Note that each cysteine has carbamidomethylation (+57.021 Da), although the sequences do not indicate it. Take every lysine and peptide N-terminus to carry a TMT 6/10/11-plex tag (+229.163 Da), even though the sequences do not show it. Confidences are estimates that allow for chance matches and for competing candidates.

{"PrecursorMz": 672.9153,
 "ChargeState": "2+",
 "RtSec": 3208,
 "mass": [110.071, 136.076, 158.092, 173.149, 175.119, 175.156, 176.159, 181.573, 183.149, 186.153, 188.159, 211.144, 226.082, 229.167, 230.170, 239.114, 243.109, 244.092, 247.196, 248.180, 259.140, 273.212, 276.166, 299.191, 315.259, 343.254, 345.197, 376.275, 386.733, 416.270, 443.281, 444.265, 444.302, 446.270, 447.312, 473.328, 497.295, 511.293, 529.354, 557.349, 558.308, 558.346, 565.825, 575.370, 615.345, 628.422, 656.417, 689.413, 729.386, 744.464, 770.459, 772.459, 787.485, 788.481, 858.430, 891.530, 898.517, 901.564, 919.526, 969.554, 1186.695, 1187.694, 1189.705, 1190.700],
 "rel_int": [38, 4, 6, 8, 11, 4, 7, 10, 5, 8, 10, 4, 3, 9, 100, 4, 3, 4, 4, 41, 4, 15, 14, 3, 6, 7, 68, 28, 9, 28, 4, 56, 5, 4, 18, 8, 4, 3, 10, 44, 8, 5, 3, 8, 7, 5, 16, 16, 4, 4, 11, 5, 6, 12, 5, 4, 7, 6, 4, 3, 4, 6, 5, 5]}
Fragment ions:
230.170  whole tag
345.197  b1
444.265  b2
557.349  b3
376.275  y1
416.270  a2
447.312  y2
656.417  b4
689.413  y4
788.481  y5
770.459  b5
529.354  a3
575.370  y3
898.517  b6
901.564  y6
628.422  a4
558.346  y3-NH3
243.109  int. NQ
969.554  b7
Ranking: {"DVIVNQAK": "99%"}
Modifications: only the fixed ones
Formula: C54[13C]8H107N13[15N]2O17
Error: -1.3 ppm
Share of listed intensity explained: 57%
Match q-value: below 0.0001
Protein: Echinoderm microtubule-associated protein-like 4 (Eml4, Q3UMY5)
Location: 217-224
Taxon: Mus musculus
Order taken from the database: none

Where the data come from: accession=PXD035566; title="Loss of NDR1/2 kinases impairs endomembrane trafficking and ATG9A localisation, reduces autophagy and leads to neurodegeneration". Species of origin: Mus musculus. Proteins were cut into peptides with trypsin. The peptide ions were fragmented by HCD; the mass spectrometer was Orbitrap Eclipse.